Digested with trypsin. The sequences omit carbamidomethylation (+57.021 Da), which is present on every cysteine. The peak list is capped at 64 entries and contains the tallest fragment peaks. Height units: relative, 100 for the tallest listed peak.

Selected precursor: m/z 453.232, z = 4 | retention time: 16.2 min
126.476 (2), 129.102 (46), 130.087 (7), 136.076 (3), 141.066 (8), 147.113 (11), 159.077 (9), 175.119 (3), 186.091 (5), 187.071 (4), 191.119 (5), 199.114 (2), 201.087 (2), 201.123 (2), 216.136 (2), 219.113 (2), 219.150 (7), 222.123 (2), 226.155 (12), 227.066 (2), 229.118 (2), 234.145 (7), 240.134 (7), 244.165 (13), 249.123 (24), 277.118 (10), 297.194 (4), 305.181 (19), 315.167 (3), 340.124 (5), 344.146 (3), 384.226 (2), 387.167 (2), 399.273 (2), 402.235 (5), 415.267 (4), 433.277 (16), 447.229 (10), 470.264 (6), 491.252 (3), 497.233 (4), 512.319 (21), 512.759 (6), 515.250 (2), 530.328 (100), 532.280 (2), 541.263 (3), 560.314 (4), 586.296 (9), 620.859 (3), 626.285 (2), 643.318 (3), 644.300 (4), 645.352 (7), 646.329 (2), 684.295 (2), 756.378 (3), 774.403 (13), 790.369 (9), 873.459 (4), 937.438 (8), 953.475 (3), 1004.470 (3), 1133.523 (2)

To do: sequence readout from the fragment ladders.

Taking the precursor at m/z 453.232 with its charge of 4+, we get a neutral mass of 1808.899 Da.

We read the y series from the C-terminus, starting from water plus a proton (19.018):
y1 147.113: +128.095 = K
y2 234.145: +87.032 = S
y3 305.181: +71.036 = A
y4 433.277: +128.096 = K
y5 530.328: +97.051 = P
y6 645.352: +115.024 = D
y7 774.403: +129.051 = E
y8 873.459: +99.056 = V
From the last y ion to the intact peptide (MH+): 936.45 = an open gap

b ions read from the N-terminal end; the starting point is a proton (1.007):
b2 277.118: +276.111 = a mass that would fit E + F
b ion 790.369: +513.251 = an open gap
b ion 937.438: +147.069 = F

Partial sequence: [276.111 Da][513.251 Da]FVEDPKASK.

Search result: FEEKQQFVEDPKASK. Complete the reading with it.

- FE: calculated 276.111, observed 276.111
- EKQQ: calculated 513.255, observed 513.251
Its calculated mass is 1808.894 Da, and the precursor gives 1808.899.

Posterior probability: 99%
Assignments:
- 129.10: y1-H2O
- 130.09: y1-NH3
- 141.07: AS-H2O internal
- 147.11: y1
- 159.08: AS internal
- 201.12: VE-CO internal
- 216.14: y2-H2O
- 226.16: PK internal
- 229.12: VE internal
- 234.15: y2
- 249.12: a2
- 277.12: b2
- 297.19: PKA internal
- 305.18: y3
- 344.15: VED internal
- 415.27: y4-H2O
- 433.28: y4
- 512.32: y5-H2O
- 530.33: y5
- 644.30: b5-H2O
- 645.35: y6
- 756.38: y7-H2O
- 774.40: y7
- 790.37: b6
- 873.46: y8
- 937.44: b7